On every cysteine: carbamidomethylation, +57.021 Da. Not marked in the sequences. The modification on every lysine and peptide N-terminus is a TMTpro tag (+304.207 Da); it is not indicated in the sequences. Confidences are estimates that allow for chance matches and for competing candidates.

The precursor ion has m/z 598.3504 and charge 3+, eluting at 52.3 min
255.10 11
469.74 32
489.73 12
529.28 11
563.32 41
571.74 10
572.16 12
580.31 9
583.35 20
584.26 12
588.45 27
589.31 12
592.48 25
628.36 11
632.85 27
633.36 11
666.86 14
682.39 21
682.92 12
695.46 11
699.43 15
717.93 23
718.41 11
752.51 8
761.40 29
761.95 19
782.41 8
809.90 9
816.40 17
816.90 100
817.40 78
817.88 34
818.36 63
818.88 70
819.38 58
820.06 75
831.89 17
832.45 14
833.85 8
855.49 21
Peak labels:
255.10 y2-NH3
469.74 b6++
529.28 y5
583.35 b9++
592.48 parent-H2O+++
628.36 y6
632.85 b10++
666.86 y14++
682.39 b11++ or y7-NH3
695.46 b4-NH3
699.43 y7
717.93 b12++
752.51 b13-H2O++
761.40 b13++
809.90 b14++
855.49 y9
Match: RPPGPEGVAVVASPR - firm
Theoretical neutral mass: 1792.0280 Da; Intensity explained: 28%; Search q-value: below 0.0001; Source protein: Cobalt-precorrin-6x reductase (KY5_6085c, A0A291QI32); Organism: Streptomyces formicae; Observed mass: 1792.029 Da; Order taken from the database: P2-E6, G7-V8, V11-A12

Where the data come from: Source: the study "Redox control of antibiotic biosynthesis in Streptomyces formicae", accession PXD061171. Derived from Streptomyces formicae. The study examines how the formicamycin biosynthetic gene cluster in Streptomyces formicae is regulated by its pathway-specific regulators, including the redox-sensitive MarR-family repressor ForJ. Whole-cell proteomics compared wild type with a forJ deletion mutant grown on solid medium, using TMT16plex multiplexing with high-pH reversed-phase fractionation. The sample: material: whole-cell biomass; medium: SFM agar; time: 5 days growth. Cleavage enzyme: trypsin. The mass spectrometer used was Orbitrap Eclipse, with CID as the fragmentation method. Fragment m/z values are accurate only to about 0.5.